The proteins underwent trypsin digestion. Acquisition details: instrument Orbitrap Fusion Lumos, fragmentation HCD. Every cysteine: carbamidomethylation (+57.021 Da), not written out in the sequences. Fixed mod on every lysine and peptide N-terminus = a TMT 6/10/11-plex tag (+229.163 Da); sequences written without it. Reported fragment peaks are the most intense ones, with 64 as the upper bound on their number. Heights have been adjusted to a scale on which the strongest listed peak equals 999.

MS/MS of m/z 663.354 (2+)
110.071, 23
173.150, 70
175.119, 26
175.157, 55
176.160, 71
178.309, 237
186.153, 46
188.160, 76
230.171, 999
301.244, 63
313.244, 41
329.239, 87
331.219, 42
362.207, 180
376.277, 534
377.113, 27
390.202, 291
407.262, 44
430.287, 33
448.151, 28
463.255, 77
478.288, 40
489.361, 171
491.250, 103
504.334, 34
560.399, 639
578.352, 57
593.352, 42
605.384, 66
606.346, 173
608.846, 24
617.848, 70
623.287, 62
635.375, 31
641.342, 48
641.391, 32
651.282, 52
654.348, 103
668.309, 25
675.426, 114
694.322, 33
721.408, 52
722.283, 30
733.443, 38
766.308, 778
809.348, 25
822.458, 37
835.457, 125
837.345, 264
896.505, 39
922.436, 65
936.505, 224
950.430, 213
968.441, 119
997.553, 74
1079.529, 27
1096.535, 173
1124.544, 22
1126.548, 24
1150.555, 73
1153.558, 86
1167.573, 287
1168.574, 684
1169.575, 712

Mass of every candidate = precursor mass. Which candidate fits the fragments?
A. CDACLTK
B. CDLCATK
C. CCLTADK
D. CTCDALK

D, peptide CTCDALK.

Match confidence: confident, 99%
Explained peaks:
* 230.171 = whole tag
* 766.308 = b4
* 560.399 = y3
* 376.277 = y1
* 390.202 = b1
* 837.345 = b5
* 936.505 = y6
* 950.430 = b6
* 362.207 = a1
* 489.361 = y2
* 835.457 = y5
* 675.426 = y4
* 654.348 = prec-18^2
* 491.250 = b2
* 463.255 = a2
* 922.436 = a6
* 623.287 = a3
* 651.282 = b3
* 448.151 = int(TCDA)
* 377.113 = int(TCD)
* 809.348 = a5
Likely interfering peptide: VTYQTQK, charge 2, m/z 663.40; its peaks: b2 430.287, y2 504.334, b3 593.352, y3 605.384, b4 721.408, y4 733.443, b5 822.458, y5 896.505, y6 997.553